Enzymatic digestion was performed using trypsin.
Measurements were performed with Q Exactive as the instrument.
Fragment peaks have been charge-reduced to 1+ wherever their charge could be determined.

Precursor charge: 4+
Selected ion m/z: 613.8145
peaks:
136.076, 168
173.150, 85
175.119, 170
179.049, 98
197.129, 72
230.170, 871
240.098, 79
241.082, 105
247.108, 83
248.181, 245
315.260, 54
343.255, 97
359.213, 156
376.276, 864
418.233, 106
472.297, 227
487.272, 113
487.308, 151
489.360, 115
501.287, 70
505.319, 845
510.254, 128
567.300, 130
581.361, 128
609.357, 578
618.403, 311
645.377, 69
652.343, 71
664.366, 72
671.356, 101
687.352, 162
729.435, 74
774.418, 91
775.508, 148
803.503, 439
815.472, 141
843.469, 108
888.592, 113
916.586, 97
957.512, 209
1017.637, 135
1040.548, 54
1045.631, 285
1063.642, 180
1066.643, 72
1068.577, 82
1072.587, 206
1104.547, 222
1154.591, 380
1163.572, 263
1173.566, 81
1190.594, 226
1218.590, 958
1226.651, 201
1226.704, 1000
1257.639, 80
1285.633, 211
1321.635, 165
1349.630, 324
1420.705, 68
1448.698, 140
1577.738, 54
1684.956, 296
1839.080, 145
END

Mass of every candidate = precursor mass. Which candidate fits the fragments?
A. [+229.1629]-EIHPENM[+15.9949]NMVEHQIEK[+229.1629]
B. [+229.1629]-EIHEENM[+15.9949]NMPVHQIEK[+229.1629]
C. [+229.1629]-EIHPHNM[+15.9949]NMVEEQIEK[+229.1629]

Option C. Matched b and y ion counts: 7 for A, 6 for B and 13 for C.

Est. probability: 0.95
Annotated peaks:
- cleaved tag, 230.170
- b1, 359.213
- y1, 376.276
- b2, 472.297
- y2-H2O, 487.308
- y2, 505.319
- a3, 581.361
- b3, 609.357
- y3, 618.403
- y4-NH3, 729.435
- a5, 815.472
- b5, 843.469
- b6, 957.512
- b7-CH4SO, 1040.548
- b7, 1104.547
- b8-CH4SO, 1154.591
- a8, 1190.594
- b8, 1218.590
- b9-CH4SO, 1285.633
- a9, 1321.635
- b9, 1349.630
- a10, 1420.705
- b10, 1448.698
- b11, 1577.738